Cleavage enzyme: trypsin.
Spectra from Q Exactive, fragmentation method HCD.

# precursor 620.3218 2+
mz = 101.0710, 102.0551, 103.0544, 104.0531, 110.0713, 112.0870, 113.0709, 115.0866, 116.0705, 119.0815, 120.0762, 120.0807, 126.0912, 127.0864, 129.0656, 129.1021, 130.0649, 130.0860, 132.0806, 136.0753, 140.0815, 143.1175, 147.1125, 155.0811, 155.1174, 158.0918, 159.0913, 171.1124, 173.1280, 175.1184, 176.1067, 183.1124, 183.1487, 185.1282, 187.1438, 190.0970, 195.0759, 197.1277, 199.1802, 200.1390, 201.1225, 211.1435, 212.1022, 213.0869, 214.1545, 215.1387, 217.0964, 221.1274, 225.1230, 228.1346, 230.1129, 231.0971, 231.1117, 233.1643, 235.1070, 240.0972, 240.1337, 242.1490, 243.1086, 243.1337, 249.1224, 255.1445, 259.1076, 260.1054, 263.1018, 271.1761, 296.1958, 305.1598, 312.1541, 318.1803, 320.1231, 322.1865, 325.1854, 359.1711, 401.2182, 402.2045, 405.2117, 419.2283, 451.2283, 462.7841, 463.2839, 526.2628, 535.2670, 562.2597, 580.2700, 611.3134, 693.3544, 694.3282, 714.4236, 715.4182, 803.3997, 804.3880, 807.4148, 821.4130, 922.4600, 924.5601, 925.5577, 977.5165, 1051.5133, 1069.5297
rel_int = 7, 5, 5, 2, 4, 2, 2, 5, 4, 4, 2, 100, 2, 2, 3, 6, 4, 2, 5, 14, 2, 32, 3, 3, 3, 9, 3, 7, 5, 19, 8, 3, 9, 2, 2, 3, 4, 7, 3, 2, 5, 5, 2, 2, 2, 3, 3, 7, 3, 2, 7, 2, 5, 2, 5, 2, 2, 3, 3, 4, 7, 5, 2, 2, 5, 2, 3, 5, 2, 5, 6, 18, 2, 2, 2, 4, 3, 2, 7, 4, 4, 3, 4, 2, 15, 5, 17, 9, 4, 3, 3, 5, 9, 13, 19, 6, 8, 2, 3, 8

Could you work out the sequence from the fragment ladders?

With a charge of 2+, the precursor at m/z 620.3218 amounts to 1238.629 Da as a neutral molecule.

y series read C-terminus first; origin at water plus a proton (19.018):
y1 175.1184: +156.1006 = R
y2 322.1865: +147.0681 = F
y3 451.2283: +129.0418 = E
y4 580.2700: +129.0417 = E
y5 693.3544: +113.0844 = L/I
y6 821.4130: +128.0586 = Q
y7 922.4600: +101.0470 = T
y8 1069.5297: +147.0697 = F
Final y -> MH+: 170.11 = a gap (could be A + V, or G + L/I, in either order)

b ladder, read from the N-terminal end, beginning with a proton (1.007):
b2 171.1124: +170.1051 = a gap (could be A + V, or G + L/I, in either order)
b3 318.1803: +147.0679 = F
b4 419.2283: +101.0480 = T

The steps fix [gap 170.1051]FTQLEEFR, where a mass stands for residues that they leave open. I and L are not distinguished.

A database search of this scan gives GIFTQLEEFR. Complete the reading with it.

170.1051 = GI (calculated 170.106)
Calculated mass 1238.630 Da; observed 1238.629 Da.

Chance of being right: 0.99
Fragment assignments: imm F = 120.0807 | a2 = 143.1175 | y7 = 922.4600 | y1 = 175.1184 | y2 = 322.1865 | y5 = 693.3544 | y4 = 580.2700 | y6 = 821.4130 | y1-17 = 158.0918 | y8 = 1069.5297 | int(FT-28) = 221.1274 | int(TQ) = 230.1129 | y3 = 451.2283 | int(FT) = 249.1224 | b2 = 171.1124 | imm Q = 101.0710 | imm E = 102.0551 | y2-17 = 305.1598 | b3 = 318.1803 | y6-17 = 804.3880 | int(FT-18) = 231.1117 | precursor-18(2+) = 611.3134 | int(LE) = 243.1337 | y8(2+) = 535.2670 | y6-18(2+) = 402.2045 | int(QL) = 242.1490 | int(LE-28) = 215.1387 | y6-18 = 803.3997 | y8-18(2+) = 526.2628 | int(LE-18) = 225.1230 | y8-18 = 1051.5133 | imm R-17 = 112.0870 | y4-18 = 562.2597 | int(TQ-18) = 212.1022 | int(QL-28) = 214.1545 | b4 = 419.2283 | b4-18 = 401.2182